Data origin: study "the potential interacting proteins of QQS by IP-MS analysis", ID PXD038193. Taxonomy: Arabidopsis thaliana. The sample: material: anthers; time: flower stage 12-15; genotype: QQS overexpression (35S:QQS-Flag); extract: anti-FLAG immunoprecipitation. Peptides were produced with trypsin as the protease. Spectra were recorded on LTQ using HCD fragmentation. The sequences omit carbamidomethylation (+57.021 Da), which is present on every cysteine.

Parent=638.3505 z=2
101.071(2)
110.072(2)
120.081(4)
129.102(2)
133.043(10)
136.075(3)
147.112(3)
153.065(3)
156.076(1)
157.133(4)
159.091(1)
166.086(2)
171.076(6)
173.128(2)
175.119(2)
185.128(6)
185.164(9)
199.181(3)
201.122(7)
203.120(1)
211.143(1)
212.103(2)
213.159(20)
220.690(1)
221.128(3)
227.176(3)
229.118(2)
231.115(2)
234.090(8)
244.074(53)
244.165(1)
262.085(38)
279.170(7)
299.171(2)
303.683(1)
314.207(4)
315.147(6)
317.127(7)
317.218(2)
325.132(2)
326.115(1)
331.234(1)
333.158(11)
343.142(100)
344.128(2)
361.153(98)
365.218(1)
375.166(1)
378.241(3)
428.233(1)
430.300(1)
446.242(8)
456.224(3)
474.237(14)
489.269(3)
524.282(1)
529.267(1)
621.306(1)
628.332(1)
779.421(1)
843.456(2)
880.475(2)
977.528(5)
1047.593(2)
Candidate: LANPTDAYLGIK [90%]
Modifications: none
Elemental formula: C58H94N14O18
Theoretical neutral mass: 1274.6871 Da
Mass error: -0.5 ppm
Intensity explained: 7%
Cleavages seen: 7 of 11
Neutral mass: 1274.686 Da
Residues whose order the peaks leave open: L1-A2, D6-Y8, G10-I11
Ion assignments:
101.071(2) <unassigned>
110.072(2) <unassigned>
120.081(4) <unassigned>
129.102(2) <y1-H2O>
133.043(10) <unassigned>
136.075(3) <imm Y>
147.112(3) <y1>
153.065(3) <unassigned>
156.076(1) <unassigned>
157.133(4) <a2>
159.091(1) <unassigned>
166.086(2) <unassigned>
171.076(6) <unassigned>
173.128(2) <unassigned>
175.119(2) <unassigned>
185.128(6) <b2>
185.164(9) <unassigned>
199.181(3) <unassigned>
201.122(7) <unassigned>
203.120(1) <unassigned>
211.143(1) <unassigned>
212.103(2) <unassigned>
213.159(20) <unassigned>
220.690(1) <unassigned>
221.128(3) <unassigned>
227.176(3) <unassigned>
229.118(2) <unassigned>
231.115(2) <unassigned>
234.090(8) <unassigned>
244.074(53) <unassigned>
244.165(1) <unassigned>
262.085(38) <unassigned>
279.170(7) <unassigned>
299.171(2) <b3>
303.683(1) <unassigned>
314.207(4) <unassigned>
315.147(6) <unassigned>
317.127(7) <unassigned>
317.218(2) <y3>
325.132(2) <unassigned>
326.115(1) <unassigned>
331.234(1) <unassigned>
333.158(11) <unassigned>
343.142(100) <unassigned>
344.128(2) <unassigned>
361.153(98) <unassigned>
365.218(1) <unassigned>
375.166(1) <unassigned>
378.241(3) <unassigned>
428.233(1) <unassigned>
430.300(1) <y4>
446.242(8) <unassigned>
456.224(3) <unassigned>
474.237(14) <unassigned>
489.269(3) <y9++>
524.282(1) <unassigned>
529.267(1) <unassigned>
621.306(1) <unassigned>
628.332(1) <unassigned>
779.421(1) <y7>
843.456(2) <unassigned>
880.475(2) <y8>
977.528(5) <y9>
1047.593(2) <unassigned>